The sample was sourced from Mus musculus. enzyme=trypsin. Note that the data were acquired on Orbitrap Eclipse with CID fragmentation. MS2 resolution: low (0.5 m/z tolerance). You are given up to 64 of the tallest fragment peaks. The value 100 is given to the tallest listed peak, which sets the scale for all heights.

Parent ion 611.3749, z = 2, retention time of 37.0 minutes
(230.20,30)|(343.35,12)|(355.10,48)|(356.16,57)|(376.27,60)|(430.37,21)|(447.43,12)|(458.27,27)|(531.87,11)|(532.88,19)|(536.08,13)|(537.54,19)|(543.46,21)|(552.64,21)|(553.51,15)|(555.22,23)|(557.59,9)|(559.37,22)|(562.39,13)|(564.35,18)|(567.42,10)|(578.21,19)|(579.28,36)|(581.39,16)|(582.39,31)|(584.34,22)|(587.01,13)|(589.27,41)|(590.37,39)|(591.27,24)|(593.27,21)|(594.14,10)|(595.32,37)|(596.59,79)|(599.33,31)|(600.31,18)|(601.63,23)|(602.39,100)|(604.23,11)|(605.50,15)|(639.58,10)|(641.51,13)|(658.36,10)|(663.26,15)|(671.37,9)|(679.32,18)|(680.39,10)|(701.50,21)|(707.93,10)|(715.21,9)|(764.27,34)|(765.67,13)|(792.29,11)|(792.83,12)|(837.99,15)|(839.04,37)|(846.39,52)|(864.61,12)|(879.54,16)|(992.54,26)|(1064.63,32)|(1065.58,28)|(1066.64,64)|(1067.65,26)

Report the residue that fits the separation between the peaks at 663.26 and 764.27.
Gap 101.01: threonine (T), residue mass 101.05.

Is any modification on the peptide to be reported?
Yes, specifically a TMT 6/10/11-plex tag on the N-terminus and a TMT 6/10/11-plex tag on K7.

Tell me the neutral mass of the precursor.
1220.735 Da, obtained as 2 × (m/z − 1.00728).

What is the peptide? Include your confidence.
(tmt)-LDTVTSK(tmt) (fairly confident, 90%)

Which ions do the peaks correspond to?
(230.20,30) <?>|(343.35,12) <b(1)>|(355.10,48) <?>|(356.16,57) <?>|(376.27,60) <y(1)>|(430.37,21) <a(2)>|(447.43,12) <?>|(458.27,27) <b(2)>|(531.87,11) <?>|(532.88,19) <?>|(536.08,13) <?>|(537.54,19) <?>|(543.46,21) <?>|(552.64,21) <?>|(553.51,15) <?>|(555.22,23) <?>|(557.59,9) <?>|(559.37,22) <b(3)>|(562.39,13) <?>|(564.35,18) <y(3)>|(567.42,10) <?>|(578.21,19) <?>|(579.28,36) <?>|(581.39,16) <?>|(582.39,31) <?>|(584.34,22) <?>|(587.01,13) <?>|(589.27,41) <?>|(590.37,39) <?>|(591.27,24) <?>|(593.27,21) <?>|(594.14,10) <?>|(595.32,37) <?>|(596.59,79) <?>|(599.33,31) <?>|(600.31,18) <?>|(601.63,23) <?>|(602.39,100) <p-H2O²⁺>|(604.23,11) <?>|(605.50,15) <?>|(639.58,10) <?>|(641.51,13) <?>|(658.36,10) <b(4)>|(663.26,15) <y(4)>|(671.37,9) <?>|(679.32,18) <?>|(680.39,10) <?>|(701.50,21) <?>|(707.93,10) <?>|(715.21,9) <?>|(764.27,34) <y(5)>|(765.67,13) <?>|(792.29,11) <?>|(792.83,12) <?>|(837.99,15) <?>|(839.04,37) <?>|(846.39,52) <b(6)>|(864.61,12) <?>|(879.54,16) <y(6)>|(992.54,26) <?>|(1064.63,32) <?>|(1065.58,28) <?>|(1066.64,64) <?>|(1067.65,26) <?>

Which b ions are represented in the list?
b1, b2, b3, b4 and b6.

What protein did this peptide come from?
DNA repair protein RAD50 (Rad50, P70388), residues 839 to 845.